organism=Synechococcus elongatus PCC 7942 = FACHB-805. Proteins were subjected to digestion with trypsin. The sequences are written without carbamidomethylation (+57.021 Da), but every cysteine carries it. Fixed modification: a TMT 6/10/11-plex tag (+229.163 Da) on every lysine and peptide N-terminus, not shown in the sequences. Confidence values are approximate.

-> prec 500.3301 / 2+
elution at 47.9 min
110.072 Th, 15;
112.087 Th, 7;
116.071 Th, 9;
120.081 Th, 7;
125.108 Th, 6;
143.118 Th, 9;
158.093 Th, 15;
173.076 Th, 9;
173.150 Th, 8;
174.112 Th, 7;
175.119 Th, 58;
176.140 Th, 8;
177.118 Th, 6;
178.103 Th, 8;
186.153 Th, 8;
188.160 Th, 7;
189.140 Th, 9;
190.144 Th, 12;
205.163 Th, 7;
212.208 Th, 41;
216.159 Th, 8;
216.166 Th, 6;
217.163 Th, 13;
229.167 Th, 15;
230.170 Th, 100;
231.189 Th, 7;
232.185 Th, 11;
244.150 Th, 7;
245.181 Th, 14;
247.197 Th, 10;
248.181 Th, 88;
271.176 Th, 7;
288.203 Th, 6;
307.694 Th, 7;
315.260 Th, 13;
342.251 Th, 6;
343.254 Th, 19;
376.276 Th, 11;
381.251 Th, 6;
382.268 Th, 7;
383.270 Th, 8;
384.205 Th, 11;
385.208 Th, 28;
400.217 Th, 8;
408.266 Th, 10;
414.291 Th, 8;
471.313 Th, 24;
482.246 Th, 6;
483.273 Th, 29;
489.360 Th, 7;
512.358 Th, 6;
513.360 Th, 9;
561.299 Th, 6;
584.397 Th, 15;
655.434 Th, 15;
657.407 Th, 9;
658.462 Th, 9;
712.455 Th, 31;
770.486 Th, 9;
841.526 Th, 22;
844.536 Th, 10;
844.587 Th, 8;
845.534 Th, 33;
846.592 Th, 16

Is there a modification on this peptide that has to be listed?
Modifications to report: none.

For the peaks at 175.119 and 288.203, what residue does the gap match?
Delta = 113.084; match: leucine or isoleucine (L/I) (residue mass 113.084).

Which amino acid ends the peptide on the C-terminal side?
R (arginine).

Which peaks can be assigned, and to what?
[(175.119, "y1"), (288.203, "y2"), (657.407, "y6"), (343.254, "b1"), (471.313, "b2"), (584.397, "b3"), (655.434, "b4"), (712.455, "b5"), (158.093, "y1-17"), (271.176, "y2-17"), (315.260, "a1"), (112.087, "imm. R-17"), (230.170, "whole tag")]

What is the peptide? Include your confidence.
- LQLAGIR [99%]